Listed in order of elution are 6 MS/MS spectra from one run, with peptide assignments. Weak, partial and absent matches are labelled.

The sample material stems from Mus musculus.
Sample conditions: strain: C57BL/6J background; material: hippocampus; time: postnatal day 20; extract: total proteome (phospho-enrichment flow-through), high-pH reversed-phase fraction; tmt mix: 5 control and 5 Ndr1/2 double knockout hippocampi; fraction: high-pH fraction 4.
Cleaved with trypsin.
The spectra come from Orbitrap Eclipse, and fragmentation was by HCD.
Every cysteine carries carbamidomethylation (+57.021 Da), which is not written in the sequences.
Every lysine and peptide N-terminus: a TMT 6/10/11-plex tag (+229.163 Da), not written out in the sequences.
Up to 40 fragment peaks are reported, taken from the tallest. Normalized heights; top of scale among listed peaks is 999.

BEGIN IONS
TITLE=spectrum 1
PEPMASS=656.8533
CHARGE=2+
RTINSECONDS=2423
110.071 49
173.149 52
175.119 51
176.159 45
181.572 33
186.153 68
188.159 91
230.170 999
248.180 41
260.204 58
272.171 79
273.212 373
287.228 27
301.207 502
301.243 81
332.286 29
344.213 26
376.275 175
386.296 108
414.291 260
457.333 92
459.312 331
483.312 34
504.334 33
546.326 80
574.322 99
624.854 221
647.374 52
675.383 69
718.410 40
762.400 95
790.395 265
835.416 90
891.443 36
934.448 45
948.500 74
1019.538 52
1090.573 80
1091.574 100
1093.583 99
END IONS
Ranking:
1. ALCTDM(ox)K (prob. 0.99)
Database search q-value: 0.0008
Ions assigned: 230.170 whole tag, 273.212 a1, 301.207 b1, 376.275 y1, 386.296 a2, 414.291 b2, 459.312 y2-CH4SO, 546.326 a3, 574.322 b3, 624.854 parent-CH4SO^2, 675.383 y4-CH4SO, 762.400 a5, 790.395 b5, 835.416 y5-CH4SO, 948.500 y6-CH4SO

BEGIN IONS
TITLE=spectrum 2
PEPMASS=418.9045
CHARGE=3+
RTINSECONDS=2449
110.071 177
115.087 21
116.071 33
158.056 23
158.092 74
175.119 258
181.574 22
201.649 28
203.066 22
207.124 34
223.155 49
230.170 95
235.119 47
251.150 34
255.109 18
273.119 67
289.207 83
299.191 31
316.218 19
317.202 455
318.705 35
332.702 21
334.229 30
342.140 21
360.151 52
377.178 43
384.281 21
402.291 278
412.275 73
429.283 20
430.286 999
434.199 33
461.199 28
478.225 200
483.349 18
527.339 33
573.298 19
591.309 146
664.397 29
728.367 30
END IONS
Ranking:
1. SIPHITSDR (prob. 0.99)
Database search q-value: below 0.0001
Ions assigned: 110.071 H immonium, 158.092 y1-NH3, 175.119 y1, 203.066 int SD, 207.124 int PH-CO, 223.155 int HI-CO, 230.170 whole tag, 235.119 int PH, 251.150 int HI, 273.119 y2-NH3, 289.207 a1, 317.202 b1, 332.702 b4^2, 360.151 y3-NH3, 377.178 y3, 402.291 a2, 412.275 b2-H2O, 430.286 b2, 461.199 y4-NH3, 478.225 y4, 527.339 b3, 573.298 y5-H2O, 591.309 y5, 664.397 b4, 728.367 y6

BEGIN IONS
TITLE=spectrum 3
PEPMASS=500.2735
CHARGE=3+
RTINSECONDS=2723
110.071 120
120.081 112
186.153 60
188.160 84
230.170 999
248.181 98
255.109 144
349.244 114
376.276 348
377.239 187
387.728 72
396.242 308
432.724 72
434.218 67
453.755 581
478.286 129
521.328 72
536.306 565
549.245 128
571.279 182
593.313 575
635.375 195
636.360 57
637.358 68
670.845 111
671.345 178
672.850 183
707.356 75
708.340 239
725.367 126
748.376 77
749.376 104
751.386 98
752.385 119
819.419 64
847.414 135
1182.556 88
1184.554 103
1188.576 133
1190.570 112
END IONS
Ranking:
1. FTDDRVCK (prob. 0.99)
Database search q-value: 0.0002
Ions assigned: 120.081 F immonium, 230.170 whole tag, 349.244 a1, 376.276 y1, 377.239 b1, 387.728 y4-NH3^2, 396.242 y4^2, 432.724 b5^2, 453.755 y5^2, 478.286 b2, 536.306 y2, 593.313 b3, 635.375 y3, 708.340 b4, 847.414 b5-NH3

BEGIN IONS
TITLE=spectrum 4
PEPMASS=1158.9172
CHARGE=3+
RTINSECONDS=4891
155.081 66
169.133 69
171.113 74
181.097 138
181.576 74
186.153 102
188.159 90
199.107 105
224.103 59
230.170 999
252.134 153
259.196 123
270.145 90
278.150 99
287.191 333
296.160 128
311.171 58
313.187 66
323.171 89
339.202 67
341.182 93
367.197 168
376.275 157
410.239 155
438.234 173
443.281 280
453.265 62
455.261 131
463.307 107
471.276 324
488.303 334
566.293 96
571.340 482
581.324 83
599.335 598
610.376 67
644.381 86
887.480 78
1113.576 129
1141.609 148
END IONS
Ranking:
1. GPSQPPTAAQPSGPVNMEETRPEGGYFSK (prob. 0.90)
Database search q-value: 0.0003
Ions assigned: 230.170 whole tag, 252.134 int PTA-H2O, 259.196 a1, 270.145 int PTA, 278.150 int PPT-H2O, 287.191 b1, 296.160 int PPT, 311.171 int PVN, 323.171 int QPP, 341.182 int PTAA, 367.197 int PPTA, 376.275 y1, 438.234 int PPTAA, 443.281 a3, 453.265 b3-H2O, 463.307 y2, 471.276 b3, 566.293 int PPTAAQ, 571.340 a4, 581.324 b4-H2O, 599.335 b4, 610.376 y3, 887.480 y6, 1113.576 y8

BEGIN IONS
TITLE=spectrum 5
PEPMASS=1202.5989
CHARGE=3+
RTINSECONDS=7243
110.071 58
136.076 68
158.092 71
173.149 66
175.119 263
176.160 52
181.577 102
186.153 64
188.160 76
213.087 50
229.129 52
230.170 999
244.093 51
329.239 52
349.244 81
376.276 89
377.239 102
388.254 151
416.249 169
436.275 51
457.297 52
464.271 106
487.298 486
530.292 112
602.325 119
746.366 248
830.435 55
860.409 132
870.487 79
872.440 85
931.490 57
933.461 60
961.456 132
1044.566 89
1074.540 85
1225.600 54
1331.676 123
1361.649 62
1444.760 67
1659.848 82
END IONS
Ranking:
1. FSPIQESRDLEPDYPTYLSSSTSSIGGISSR (prob. 0.60)
Ions assigned: 136.076 Y immonium, 158.092 y1-NH3, 175.119 y1, 230.170 whole tag, 349.244 a1, 377.239 b1, 436.275 a2, 464.271 b2, 872.440 b13^2, 1225.600 y13
Another precursor seems to contribute: WNTDNTLGTEITVEDQLAR (2+), giving 487.298 y4, 530.292 b2, 602.325 y5, 746.366 b4, 830.435 y7, 860.409 b5, 961.456 b6, 1044.566 y9, 1074.540 b7, 1331.676 y12, 1361.649 b10, 1444.760 y13, 1659.848 y15

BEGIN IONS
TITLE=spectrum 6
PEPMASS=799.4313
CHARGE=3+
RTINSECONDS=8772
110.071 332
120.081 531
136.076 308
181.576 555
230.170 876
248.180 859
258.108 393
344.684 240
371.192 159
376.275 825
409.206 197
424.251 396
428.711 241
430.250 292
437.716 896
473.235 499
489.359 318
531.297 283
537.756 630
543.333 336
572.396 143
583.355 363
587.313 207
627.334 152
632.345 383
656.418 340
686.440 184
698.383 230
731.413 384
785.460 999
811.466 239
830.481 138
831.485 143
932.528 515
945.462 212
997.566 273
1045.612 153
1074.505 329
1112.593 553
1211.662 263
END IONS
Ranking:
1. AELLEFLESQQENM(ox)IK (prob. 0.99)
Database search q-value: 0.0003
Ions assigned: 120.081 F immonium, 230.170 whole tag, 376.275 y1, 430.250 b2, 489.359 y2, 543.333 b3, 572.396 y3-CH4SO, 656.418 b4, 686.440 y4-CH4SO, 785.460 b5, 932.528 b6, 1045.612 b7